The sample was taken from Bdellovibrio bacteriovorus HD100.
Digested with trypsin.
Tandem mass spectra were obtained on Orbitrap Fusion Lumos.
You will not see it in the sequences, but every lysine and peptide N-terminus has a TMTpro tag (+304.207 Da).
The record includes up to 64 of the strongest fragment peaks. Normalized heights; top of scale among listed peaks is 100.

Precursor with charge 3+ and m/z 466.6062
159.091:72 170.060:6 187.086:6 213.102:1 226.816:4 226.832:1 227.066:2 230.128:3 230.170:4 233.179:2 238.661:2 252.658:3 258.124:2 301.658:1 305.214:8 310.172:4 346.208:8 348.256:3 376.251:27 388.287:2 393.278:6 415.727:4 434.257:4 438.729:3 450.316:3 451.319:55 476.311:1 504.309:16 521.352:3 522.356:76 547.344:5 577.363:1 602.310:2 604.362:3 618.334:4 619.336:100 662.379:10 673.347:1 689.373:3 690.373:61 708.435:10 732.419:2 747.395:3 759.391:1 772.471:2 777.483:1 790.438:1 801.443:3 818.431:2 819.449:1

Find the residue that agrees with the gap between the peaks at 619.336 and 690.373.
A residue mass of 71.037, that of alanine (A), matches the observed gap of 71.037.

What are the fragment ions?
b3 (619.34), y2 (522.36), imm W (159.09), b4 (690.37), y1 (451.32), b1 (376.25), b2 (504.31), a4 (662.38), y3 (708.44), y3-NH3++ (346.21), tag ion (305.21), a1 (348.26), int(AW-CO) (230.13), b3-NH3 (602.31), int(AW) (258.12), b4-NH3 (673.35), a2 (476.31)

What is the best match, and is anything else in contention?
AQDAWAK
Probability: 99%
Alternative assignments: nothing close

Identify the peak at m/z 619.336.
Identity of m/z 619.336: b3 - the first 3 residues (AQD), charge 1+.